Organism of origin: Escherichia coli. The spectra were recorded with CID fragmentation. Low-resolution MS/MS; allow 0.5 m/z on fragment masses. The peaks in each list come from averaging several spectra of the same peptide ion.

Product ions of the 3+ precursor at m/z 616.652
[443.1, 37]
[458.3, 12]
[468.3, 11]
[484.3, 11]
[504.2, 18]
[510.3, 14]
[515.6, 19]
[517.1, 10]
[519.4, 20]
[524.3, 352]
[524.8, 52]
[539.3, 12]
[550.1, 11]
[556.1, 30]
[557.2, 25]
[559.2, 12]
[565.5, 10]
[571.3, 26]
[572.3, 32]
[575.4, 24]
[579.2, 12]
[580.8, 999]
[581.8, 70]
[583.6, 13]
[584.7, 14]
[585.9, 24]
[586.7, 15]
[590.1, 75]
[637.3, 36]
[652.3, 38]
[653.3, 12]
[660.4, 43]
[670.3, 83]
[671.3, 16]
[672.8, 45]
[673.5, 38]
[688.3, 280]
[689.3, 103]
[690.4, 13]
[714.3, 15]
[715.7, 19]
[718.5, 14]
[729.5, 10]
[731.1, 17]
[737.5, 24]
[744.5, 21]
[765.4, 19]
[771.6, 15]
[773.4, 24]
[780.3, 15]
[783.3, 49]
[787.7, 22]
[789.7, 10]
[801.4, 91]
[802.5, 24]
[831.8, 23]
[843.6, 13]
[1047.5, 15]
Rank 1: GESTEALLPNM(+15.99)VATSLAK (confidence 0.99)
Modifications: oxidation on M11; Elemental formula: C78H134N20O29S; Cleavages seen: 6 of 17; Taxon: Escherichia coli; Stretches of unproven order: G1-T4, P9-A13, T14-K18
Peak identities: 524.3 [y10^2] | 688.3 [b7] | 801.4 [b8] | 670.3 [b7-H2O] | 783.3 [b8-H2O] | 672.8 [y13^2] | 637.3 [y12^2] | 737.5 [y14^2] | 575.4 [b6] | 802.5 [b8 isotope] | 519.4 [y5] | 671.3 [b7-H2O isotope]